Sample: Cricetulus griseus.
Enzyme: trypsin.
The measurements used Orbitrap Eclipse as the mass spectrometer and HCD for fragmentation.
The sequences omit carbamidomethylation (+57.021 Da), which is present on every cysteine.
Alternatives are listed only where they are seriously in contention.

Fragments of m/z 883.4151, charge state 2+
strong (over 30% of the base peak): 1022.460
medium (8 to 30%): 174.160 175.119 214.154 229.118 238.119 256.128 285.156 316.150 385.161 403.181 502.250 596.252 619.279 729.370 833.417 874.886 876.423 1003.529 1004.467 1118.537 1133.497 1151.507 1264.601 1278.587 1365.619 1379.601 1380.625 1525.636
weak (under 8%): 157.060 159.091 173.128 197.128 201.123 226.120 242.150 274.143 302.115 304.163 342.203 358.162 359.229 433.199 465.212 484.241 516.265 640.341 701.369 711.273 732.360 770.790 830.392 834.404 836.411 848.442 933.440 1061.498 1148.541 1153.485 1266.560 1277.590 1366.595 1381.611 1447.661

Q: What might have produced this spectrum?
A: VSSIDLEPTIDMSCAK, probability 99%

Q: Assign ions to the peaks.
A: 201.123 = y2-NH3+, 256.128 = b3-H2O+, 274.143 = b3+, 316.150 = int(SID), 342.203 = int(IDL), 358.162 = int(DLE), 403.181 = int(SSID), 465.212 = y4+, 484.241 = b5-H2O+, 502.250 = b5+, 596.252 = y5+, 711.273 = y6+, 1022.460 = y9+, 1133.497 = y10-H2O+, 1151.507 = y10+, 1264.601 = y11+, 1379.601 = y12+

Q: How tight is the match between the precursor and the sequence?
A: The deviation from the calculated m/z of 883.4210 is -6.6 ppm.

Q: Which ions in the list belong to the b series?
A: b3 and b5.

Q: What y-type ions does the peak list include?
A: y4, y5, y6, y9, y10, y11 and y12.